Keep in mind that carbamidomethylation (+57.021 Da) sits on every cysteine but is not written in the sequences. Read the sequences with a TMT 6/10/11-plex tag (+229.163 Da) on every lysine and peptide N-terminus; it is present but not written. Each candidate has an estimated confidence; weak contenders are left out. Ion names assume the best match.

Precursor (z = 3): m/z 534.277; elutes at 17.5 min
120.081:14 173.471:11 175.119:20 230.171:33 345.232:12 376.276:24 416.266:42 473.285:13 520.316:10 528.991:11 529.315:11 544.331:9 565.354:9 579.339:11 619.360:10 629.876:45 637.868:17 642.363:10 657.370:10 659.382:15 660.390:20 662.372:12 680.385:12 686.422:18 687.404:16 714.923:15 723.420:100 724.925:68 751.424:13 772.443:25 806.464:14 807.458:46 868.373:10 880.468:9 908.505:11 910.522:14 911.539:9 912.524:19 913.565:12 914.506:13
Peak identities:
- y1, 175.119
- y4, 473.285
- b3, 579.339
- b4, 680.385
- b5, 751.424
- b6, 880.468
- y6-CH4SO, 657.370
- b4-H2O, 662.372
- imm. F, 120.081
- intact tag, 230.171
Peptide: TFTTAETM(ox)LNAR (90%)
Modified residues: oxidation on M8 | Calculated monoisotopic mass: 1599.8129 Da | Precursor neutral mass: 1599.809 Da

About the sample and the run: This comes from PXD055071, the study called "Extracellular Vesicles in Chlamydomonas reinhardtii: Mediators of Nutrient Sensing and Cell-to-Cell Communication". Source species: Chlamydomonas reinhardtii. Sample conditions: material: extracellular vesicles from culture medium. Protein cleavage by trypsin. Setup: Orbitrap Fusion, HCD.